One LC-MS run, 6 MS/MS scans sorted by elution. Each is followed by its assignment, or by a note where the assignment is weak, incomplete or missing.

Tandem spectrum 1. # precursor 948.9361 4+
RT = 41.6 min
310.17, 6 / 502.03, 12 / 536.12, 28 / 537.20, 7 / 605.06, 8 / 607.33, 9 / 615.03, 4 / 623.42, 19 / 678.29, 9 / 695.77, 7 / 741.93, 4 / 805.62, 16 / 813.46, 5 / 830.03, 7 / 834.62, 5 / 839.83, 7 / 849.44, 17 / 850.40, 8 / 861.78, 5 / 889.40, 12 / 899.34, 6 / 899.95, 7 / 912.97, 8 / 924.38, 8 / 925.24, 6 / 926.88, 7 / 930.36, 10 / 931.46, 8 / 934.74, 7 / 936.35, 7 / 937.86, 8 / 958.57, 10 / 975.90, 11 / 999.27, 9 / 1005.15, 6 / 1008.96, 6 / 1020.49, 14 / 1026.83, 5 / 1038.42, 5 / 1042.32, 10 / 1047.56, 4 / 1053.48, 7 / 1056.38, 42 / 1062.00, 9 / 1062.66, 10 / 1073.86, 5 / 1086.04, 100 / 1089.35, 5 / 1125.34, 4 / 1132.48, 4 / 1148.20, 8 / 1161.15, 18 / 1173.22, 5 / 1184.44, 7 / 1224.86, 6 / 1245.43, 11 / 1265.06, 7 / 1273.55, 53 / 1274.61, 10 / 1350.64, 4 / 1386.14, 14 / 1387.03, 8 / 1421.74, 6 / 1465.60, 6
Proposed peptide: ASGDPGAGGAS[Phospho]PRAS[Phospho]PLPPPPPPPGAEPAGPGSTAAPEYK picked at isotope +2 (uncertain, 50%); AS[Phospho]GDPGAGGASPRAS[Phospho]PLPPPPPPPGAEPAGPGSTAAPEYK picked at isotope +2 (outside chance, 20%); AS[Phospho]GDPGAGGAS[Phospho]PRASPLPPPPPPPGAEPAGPGSTAAPEYK picked at isotope +2 (outside chance, 20%)
Localization is not certain.
Ion assignments, assuming the first:
y2 310.17
y4 536.12
y4 13C 537.20
y5 607.33
y13++ 623.42
y6 678.29
b17++ 805.62
b21++ or b22-H3PO4++ 999.27
b12 1005.15
y10 1020.49
b23-H3PO4++ 1047.56
y24++ 1148.20
b13 1161.15
b27-H3PO4++ 1224.86
y13 1245.43
b27++ 1273.55
b30++ 1386.14

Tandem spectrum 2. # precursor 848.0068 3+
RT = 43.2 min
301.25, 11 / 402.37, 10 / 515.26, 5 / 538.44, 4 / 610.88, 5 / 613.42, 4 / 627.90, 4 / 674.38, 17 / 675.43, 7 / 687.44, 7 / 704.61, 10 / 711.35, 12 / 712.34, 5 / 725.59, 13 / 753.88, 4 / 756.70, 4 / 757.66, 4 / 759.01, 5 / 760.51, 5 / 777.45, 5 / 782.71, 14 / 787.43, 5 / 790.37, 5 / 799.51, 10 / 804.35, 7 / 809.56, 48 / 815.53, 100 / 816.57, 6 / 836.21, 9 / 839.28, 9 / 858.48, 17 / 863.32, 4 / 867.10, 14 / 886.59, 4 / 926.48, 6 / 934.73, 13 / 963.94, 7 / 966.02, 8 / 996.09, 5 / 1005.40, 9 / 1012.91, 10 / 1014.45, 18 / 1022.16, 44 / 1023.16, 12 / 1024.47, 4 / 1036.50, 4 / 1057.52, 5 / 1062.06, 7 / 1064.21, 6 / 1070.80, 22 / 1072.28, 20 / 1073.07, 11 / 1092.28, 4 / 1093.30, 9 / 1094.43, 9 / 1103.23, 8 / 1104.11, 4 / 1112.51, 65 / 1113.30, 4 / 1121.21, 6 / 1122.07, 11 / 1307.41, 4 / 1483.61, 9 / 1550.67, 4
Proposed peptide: SRWDET[Phospho]PAS[Phospho]QMGGST[Phospho]PVLTPGK (uncertain, 50%); SRWDET[Phospho]PAS[Phospho]QMGGS[Phospho]TPVLTPGK (outside chance, 35%); S[Phospho]RWDET[Phospho]PASQMGGST[Phospho]PVLTPGK (outside chance, 5%)
Localization is not certain.
Ion assignments, assuming the first:
y3 301.25
y4 402.37
y5 515.26
y11-H2O++ 538.44
b10-H3PO4++ 610.88
y13-H3PO4++ 627.90
b5 674.38
b5 13C 675.43
b12-H3PO4++ 704.61
y7 711.35
y7 13C 712.34
b11++ 725.59
b12++ 753.88
y14++ 760.51
b13++ 782.71
parent-H3PO4+++ 815.53
b15-H3PO4++ 867.10
y17++ 934.73
b8-H2O or b17-H2O++ 1005.40
b17++ 1014.45
b18-H3PO4++ 1022.16
y10 1036.50
b18-H2O++ 1062.06
b18++ 1070.80
b19-H3PO4++ 1072.28
b9-H3PO4 1092.28
y11 1093.30
b19-H2O++ 1112.51

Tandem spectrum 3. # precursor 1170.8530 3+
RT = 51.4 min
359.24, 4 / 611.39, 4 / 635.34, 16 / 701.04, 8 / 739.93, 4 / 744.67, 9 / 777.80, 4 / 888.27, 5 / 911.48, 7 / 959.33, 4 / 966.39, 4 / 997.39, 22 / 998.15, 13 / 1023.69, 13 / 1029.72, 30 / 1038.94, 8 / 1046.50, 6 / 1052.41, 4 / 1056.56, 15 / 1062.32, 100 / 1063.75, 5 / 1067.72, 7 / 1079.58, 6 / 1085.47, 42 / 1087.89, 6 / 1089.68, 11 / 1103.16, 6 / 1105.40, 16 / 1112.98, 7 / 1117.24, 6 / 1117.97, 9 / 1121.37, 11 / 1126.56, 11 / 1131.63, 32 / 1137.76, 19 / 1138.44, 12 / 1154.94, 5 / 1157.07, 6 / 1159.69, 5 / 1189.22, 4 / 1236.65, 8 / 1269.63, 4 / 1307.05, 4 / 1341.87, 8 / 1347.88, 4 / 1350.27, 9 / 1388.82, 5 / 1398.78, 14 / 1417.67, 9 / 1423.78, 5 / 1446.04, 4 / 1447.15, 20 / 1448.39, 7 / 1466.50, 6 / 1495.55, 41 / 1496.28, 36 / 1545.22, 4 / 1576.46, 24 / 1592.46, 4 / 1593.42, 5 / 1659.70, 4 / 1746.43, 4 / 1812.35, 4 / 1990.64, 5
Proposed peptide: ASS[Phospho]PPPPPPSS[Phospho]PSSGASSSSLSMPVSLGWRDPSR picked at isotope +1 (outside chance, 20%); ASS[Phospho]PPPPPPSSPSS[Phospho]GASSSSLSMPVSLGWRDPSR picked at isotope +1 (outside chance, 10%); ASS[Phospho]PPPPPPSSPS[Phospho]SGASSSSLSMPVSLGWRDPSR picked at isotope +1 (outside chance, 10%); ASS[Phospho]PPPPPPSSPSSGAS[Phospho]SSSLSMPVSLGWRDPSR picked at isotope +1 (outside chance, 10%)
Localization is not certain.
Ion assignments, assuming the first:
y3 359.24
y11++ 635.34
y12++ 701.04
y13++ 744.67
y30-H3PO4+++ or y29+++ 997.39
y31-H3PO4+++ or y30+++ 1029.72
y20++ 1038.94
b22-H2O++ 1046.50
y9-NH3 or y31-H2O+++ 1056.56
y31+++ 1062.32
y32-H3PO4+++ 1085.47
y32+++ 1117.97
b23++ 1121.37
parent-H3PO4+++ 1137.76
y11 1269.63
b28++ 1347.88
y26++ 1350.27
y27++ 1398.78
y28++ 1447.15
y29++ 1495.55
b31++ 1576.46

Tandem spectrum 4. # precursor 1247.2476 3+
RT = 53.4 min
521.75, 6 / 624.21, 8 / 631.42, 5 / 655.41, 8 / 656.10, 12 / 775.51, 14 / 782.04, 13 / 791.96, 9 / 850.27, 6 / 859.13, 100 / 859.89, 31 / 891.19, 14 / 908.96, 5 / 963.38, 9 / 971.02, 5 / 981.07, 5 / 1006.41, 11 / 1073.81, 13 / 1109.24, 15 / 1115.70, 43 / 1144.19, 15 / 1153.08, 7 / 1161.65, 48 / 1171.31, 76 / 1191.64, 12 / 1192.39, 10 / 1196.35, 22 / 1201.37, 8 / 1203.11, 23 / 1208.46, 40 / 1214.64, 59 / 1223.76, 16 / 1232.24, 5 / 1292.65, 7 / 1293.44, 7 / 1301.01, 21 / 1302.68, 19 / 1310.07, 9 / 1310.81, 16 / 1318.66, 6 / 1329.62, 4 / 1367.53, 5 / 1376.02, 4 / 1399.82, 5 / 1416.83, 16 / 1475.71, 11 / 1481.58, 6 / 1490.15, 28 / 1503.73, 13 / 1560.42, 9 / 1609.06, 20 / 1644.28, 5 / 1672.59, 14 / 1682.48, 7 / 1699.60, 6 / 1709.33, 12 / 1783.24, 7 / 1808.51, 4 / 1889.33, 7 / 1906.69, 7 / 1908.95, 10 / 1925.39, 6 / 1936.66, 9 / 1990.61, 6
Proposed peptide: S[Phospho]LDGAPIGVVDQ[Deamidated]SPPGEGS[Phospho]VPGPGVISYTTIQDGRR (favoured, 80%); S[Phospho]LDGAPIGVVDQSPPGEGS[Phospho]VPGPGVISYTTIQ[Deamidated]DGRR (outside chance, 10%)
Ion assignments, assuming the first:
y5 631.42
y11++ 655.41
y14++ 782.04
y16++ 859.13
b20-H3PO4++ or b19++ 963.38
b11-H3PO4 1006.41
y33+++ 1115.70
y22-H2O++ 1153.08
y23-H3PO4++ or y22++ 1161.65
y35+++ 1191.64
y10 1196.35
parent-H3PO4+++ 1214.64
b26-H3PO4++ 1223.76
b13-H2O 1302.68
y25++ 1318.66
y26++ 1376.02
b15-H3PO4 or y27-H2O++ 1416.83
b30-H2O++ or b30-NH3++ 1490.15
y29++ 1503.73
y30++ 1560.42
y31++ 1609.06
y32++ 1644.28
y33++ or a17 1672.59
b35++ 1783.24
b19-H2O 1906.69

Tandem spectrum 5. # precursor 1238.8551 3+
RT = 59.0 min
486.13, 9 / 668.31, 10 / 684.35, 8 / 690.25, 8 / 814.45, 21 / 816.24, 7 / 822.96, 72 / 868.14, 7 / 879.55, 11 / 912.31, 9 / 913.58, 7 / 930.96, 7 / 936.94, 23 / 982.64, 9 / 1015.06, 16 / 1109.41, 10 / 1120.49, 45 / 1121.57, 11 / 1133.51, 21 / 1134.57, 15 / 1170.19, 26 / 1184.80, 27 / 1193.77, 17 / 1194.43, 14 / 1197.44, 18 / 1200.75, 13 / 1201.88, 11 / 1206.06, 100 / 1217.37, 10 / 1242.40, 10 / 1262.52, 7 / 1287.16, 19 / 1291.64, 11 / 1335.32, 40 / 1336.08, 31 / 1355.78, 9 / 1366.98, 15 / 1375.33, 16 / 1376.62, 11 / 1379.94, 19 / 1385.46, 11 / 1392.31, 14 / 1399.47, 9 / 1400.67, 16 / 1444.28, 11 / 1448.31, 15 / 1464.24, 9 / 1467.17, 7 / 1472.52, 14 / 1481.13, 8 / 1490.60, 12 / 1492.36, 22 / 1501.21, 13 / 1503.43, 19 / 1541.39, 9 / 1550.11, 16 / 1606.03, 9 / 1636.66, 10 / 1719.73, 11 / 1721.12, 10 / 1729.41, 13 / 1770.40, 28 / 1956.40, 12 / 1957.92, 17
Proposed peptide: AWLDEDSN[Deamidated]LS[Phospho]PS[Phospho]PLRDLPGDLEGQEEEEEQR (uncertain, 60%); AWLDEDSNLS[Phospho]PS[Phospho]PLRDLPGDLEGQEEEEEQR picked at isotope +1 (outside chance, 25%)
The extra dalton could be deamidation or an isotope peak.
Ion assignments, assuming the first:
b4 486.13
y5 690.25
y14++ 822.96
y15++ 879.55
y16++ 936.94
y17++ 1015.06
y19++ 1120.49
y9 1133.51
y9 13C 1134.57
parent-H3PO4+++ 1206.06
y10 1262.52
b22++ or b11-H2O 1291.64
b24-H3PO4++ 1335.32
b24-H2O++ or y11 1375.33
y23++ 1392.31
y24-H3PO4++ 1400.67
y25-H3PO4++ 1444.28
b26-H3PO4++ 1464.24
y12 1490.60
y29++ 1729.41
b16 1957.92

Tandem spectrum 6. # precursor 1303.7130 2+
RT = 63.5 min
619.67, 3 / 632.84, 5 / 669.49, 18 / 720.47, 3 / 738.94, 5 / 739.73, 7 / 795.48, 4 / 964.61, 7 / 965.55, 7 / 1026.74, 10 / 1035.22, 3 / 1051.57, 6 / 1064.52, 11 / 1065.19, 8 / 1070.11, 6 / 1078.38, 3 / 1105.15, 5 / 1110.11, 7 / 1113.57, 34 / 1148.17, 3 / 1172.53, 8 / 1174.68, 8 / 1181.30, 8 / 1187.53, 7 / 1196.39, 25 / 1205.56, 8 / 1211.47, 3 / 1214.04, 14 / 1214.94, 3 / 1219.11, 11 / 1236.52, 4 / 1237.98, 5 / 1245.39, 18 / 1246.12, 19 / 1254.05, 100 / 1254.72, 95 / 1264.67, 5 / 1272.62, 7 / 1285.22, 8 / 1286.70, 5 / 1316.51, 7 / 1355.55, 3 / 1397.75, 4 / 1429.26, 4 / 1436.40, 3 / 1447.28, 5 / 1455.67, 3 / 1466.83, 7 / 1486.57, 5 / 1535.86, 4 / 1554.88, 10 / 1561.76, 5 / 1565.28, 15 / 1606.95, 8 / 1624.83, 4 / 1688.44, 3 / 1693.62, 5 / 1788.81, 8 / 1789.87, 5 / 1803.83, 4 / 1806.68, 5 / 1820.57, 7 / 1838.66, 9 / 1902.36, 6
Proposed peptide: VLS[Phospho]PILLNNILPTTAKS[Phospho]PLGNIR picked at isotope +2 (probable, 85%)
Explained intensity: 34%
Residues the ladder does not order: V1-L2, P4-L7, N8-A15, K16-S17, P18-R23
Ion assignments:
y6 669.49
y8 964.61
b9-H2O 1026.74
b21-H3PO4++ 1110.11
y20++ 1113.57
b11-H3PO4 1172.53
y21++ 1196.39
y12-H3PO4 1236.52
parent-H3PO4++ 1254.05
y16 1788.81
y16 13C 1789.87

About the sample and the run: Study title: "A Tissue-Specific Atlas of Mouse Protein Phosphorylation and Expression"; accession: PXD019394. Material from Mus musculus was analysed. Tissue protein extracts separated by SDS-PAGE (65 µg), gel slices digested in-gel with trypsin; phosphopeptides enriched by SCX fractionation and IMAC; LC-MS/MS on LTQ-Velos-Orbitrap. Experimental condition: run type: fraction series; material: testis; extract: phosphopeptides, SCX-IMAC enrichment; fraction: 4. The digesting enzyme was trypsin. Which fragmentation method? CID. Expect fragment mass errors of up to 0.5 m/z.